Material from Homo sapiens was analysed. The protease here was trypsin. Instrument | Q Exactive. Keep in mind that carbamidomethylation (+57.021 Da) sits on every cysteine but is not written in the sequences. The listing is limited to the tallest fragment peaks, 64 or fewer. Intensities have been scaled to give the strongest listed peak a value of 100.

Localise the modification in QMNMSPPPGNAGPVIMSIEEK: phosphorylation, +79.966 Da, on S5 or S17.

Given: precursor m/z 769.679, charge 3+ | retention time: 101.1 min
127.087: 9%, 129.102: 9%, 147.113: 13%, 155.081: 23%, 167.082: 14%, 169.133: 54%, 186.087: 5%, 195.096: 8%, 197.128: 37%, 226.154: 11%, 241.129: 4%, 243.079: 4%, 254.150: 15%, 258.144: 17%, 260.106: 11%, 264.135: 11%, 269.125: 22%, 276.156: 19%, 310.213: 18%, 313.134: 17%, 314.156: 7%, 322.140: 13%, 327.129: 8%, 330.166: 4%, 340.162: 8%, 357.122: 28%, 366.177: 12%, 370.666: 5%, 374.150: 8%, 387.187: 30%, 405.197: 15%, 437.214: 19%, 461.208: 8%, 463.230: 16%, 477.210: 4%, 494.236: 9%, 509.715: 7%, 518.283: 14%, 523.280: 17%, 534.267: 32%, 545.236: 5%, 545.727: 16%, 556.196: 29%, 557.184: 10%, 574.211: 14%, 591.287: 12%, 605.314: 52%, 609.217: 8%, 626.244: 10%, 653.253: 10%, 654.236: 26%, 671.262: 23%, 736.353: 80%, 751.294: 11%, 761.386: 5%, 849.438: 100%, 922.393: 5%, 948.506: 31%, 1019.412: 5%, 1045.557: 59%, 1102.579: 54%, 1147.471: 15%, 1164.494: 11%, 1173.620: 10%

QMNMS(ph)PPPGNAGPVIMSIEEK, with S5 as the site. The ion evidence from y6 at 736.353, y7 at 849.438 and y9 at 1045.557 matches a modified S5 and not a modification on S17.

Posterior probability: 99%
Peak annotations:
m/z 127.087: int(PG-CO)
m/z 129.102: y1-H2O
m/z 147.113: y1
m/z 155.081: int(PG)
m/z 169.133: int(PV-CO)
m/z 186.087: int(NA)
m/z 197.128: int(PV)
m/z 243.079: b2-NH3
m/z 254.150: int(GPV)
m/z 258.144: y2-H2O
m/z 260.106: b2
m/z 269.125: int(PGN)
m/z 276.156: y2
m/z 310.213: int(PVI)
m/z 330.166: int(SIE)
m/z 340.162: int(PGNA)
m/z 357.122: b3-NH3
m/z 366.177: int(PPGN)
m/z 374.150: b3
m/z 387.187: y3-H2O
m/z 405.197: y3
m/z 437.214: int(PPGNA)
m/z 461.208: int(MSIE)
m/z 463.230: int(PPPGN)
m/z 494.236: int(PPGNAG)
m/z 518.283: y4
m/z 523.280: y9++
m/z 534.267: int(PPPGNA)
m/z 574.211: b5-H3PO4
m/z 605.314: y5
m/z 671.262: b6-H3PO4
m/z 736.353: y6
m/z 761.386: y15-NH3++
m/z 849.438: y7
m/z 922.393: b9-H3PO4
m/z 948.506: y8
m/z 1045.557: y9
m/z 1102.579: y10
m/z 1164.494: b12-H3PO4
m/z 1173.620: y11